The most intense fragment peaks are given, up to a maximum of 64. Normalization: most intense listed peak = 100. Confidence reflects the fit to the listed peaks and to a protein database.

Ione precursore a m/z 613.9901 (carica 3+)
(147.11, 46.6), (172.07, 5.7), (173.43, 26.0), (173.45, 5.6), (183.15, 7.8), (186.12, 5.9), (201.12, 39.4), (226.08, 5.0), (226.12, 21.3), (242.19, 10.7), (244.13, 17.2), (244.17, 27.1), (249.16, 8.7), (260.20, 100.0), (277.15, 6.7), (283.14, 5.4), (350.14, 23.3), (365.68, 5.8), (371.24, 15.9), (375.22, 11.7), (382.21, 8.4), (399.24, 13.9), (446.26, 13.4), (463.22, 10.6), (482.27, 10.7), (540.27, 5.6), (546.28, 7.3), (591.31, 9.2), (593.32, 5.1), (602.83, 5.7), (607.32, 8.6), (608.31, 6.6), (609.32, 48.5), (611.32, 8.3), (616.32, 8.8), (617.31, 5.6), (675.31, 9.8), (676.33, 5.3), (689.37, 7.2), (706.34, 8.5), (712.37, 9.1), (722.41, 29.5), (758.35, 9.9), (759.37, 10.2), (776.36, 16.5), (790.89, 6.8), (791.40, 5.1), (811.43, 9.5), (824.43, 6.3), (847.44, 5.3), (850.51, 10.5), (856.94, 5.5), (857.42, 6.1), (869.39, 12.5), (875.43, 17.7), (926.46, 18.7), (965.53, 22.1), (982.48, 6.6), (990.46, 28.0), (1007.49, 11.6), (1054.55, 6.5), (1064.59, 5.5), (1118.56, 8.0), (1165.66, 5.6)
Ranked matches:
* KGNVM[+15.9949]ETVDKIYADLK, 0.99
Molecular formula: C80H134N20O27S
Calculated monoisotopic mass: 1838.9448 Da
Explained intensity: 76%
Backbone bonds with an ion: 13 of 15
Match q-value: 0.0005
Protein match: Proline--tRNA ligase 2 (proS2, Q18CD7)
Taxon: Clostridioides difficile
Measured neutral mass: 1838.948 Da
Labelled peaks:
| m/z | ion |
|---|---|
| 147.11 | y1 |
| 172.07 | GN internal |
| 186.12 | b2 |
| 201.12 | TV internal |
| 242.19 | y2-H2O |
| 244.13 | DK internal |
| 249.16 | IY-CO internal |
| 260.20 | y2 |
| 277.15 | IY internal |
| 283.14 | b3-NH3 |
| 350.14 | YAD internal |
| 371.24 | a4 |
| 375.22 | y3 |
| 382.21 | b4-NH3 |
| 399.24 | b4 |
| 446.26 | y4 |
| 463.22 | IYAD internal |
| 482.27 | b5-CH4SO |
| 546.28 | b5 |
| 591.31 | y5-H2O |
| 607.32 | b11-H2O^2 |
| 608.31 | prec-NH3^3 |
| 609.32 | y5 |
| 616.32 | b11^2 |
| 675.31 | b6 |
| 712.37 | y12-H2O^2 |
| 722.41 | y6 |
| 758.35 | b7-H2O |
| 776.36 | b7 |
| 790.89 | b14^2 |
| 811.43 | b8-CH4SO |
| 847.44 | b15^2 |
| 850.51 | y7 |
| 857.42 | b8-H2O |
| 875.43 | b8 |
| 926.46 | b9-CH4SO |
| 965.53 | y8 |
| 990.46 | b9 |
| 1054.55 | b10-CH4SO |
| 1064.59 | y9 |
| 1118.56 | b10 |
| 1165.66 | y10 |

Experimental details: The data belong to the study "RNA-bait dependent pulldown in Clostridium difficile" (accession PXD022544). Organism of origin: Clostridioides difficile 630. Sample details: strain: 630; material: cell lysate; extract: RNA-bait pull-down eluate (streptavidin beads). Digestion enzyme: trypsin. Note that the data were acquired on Orbitrap Fusion with HCD fragmentation.